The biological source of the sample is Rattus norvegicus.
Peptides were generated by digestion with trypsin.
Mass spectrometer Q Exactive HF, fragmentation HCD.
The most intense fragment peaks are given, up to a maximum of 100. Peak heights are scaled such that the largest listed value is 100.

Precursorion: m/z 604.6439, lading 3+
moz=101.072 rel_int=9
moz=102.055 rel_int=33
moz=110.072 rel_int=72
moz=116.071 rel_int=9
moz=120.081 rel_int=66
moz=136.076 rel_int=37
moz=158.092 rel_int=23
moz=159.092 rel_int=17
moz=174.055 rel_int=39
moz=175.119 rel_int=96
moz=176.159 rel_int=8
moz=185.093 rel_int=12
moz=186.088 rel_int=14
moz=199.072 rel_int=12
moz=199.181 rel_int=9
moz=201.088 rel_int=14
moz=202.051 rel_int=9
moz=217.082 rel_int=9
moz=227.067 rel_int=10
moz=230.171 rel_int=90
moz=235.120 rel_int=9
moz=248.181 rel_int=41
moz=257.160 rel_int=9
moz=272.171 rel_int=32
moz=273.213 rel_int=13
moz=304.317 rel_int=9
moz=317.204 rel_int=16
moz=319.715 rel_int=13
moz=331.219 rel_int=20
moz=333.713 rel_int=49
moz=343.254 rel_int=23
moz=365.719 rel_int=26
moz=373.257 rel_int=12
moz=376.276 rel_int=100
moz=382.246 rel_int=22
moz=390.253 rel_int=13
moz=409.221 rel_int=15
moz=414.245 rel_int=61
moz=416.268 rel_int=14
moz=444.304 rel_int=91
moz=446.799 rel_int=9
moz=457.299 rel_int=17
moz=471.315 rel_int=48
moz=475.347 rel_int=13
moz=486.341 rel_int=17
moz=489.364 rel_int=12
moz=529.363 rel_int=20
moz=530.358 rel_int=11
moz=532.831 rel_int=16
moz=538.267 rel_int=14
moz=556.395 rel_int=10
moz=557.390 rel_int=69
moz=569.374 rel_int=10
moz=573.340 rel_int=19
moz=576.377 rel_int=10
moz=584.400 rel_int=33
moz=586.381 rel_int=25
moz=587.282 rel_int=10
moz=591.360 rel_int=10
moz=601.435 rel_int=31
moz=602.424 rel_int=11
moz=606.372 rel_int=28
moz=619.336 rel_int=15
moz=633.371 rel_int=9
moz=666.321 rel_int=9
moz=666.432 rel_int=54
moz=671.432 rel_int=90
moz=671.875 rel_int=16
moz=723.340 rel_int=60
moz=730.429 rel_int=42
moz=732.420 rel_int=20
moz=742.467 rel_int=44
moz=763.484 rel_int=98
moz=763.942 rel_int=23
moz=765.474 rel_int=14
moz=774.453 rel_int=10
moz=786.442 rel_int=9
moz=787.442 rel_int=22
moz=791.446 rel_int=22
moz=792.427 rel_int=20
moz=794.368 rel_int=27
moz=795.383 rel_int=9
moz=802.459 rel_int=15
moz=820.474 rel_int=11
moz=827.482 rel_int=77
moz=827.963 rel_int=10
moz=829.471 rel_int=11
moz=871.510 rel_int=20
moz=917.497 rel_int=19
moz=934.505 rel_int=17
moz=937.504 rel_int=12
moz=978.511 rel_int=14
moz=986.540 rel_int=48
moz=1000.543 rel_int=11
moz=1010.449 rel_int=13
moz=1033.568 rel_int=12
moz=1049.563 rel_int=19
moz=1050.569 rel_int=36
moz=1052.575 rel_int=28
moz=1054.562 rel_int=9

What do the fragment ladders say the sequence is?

The precursor has m/z 604.6439 and charge 3+, which gives a neutral mass of 1810.910 Da.

Beginning at water plus a proton (19.018), read the y ions from the C-terminus:
y1 175.119: +156.101 = R
y3 409.221: +234.102 = a gap that could be A + Y, or F + S, or H + P
y4 538.267: +129.046 = E
y5 666.321: +128.054 = Q
y6 723.340: +57.019 = G
y7 794.368: +71.028 = A
y9 1010.449: +216.081 = a gap that could be D + T, or E + S
Remaining mass between the last y ion and MH+: 801.47 = residues left unassigned

b ladder from the N-terminus, baseline proton = 1.007:
b1 343.254: +342.247 = L/I with the terminal +229.16
b2 471.315: +128.061 = Q
b3 584.400: +113.085 = L/I
b? 802.459: +218.059 = a gap that could be A + M(+15.99), or M + S
b? 917.497: +115.038 = D

Joining the ladders at b 917.497 and y 794.368: 101.06 = T

The steps fix [TMT6plex]-LQL(218.059 Da)DTAGQE(234.102 Da)R, where a mass stands for residues that they leave open. Leu and Ile weigh the same, so both are written L.

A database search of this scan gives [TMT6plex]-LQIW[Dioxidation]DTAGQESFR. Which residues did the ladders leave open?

Gap 218.059 -> W[Dioxidation] (218.069)
Gap 234.102 -> SF (234.100)
Peptide mass: 1810.905 Da (calculated).

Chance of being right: 90%
Matched peaks: 175.12 = y1, 230.17 = cleaved tag, 120.08 = imm. F, 723.34 = y6, 471.32 = b2, 584.40 = b3, 102.06 = imm. E, 794.37 = y7, 158.09 = y1-NH3, 343.25 = b1, 917.50 = b5, 159.09 = imm. W, 802.46 = b4, 409.22 = y3, 538.27 = y4, 1010.45 = y9, 1000.54 = b6-H2O, 556.40 = a3, 101.07 = imm. Q, 666.32 = y5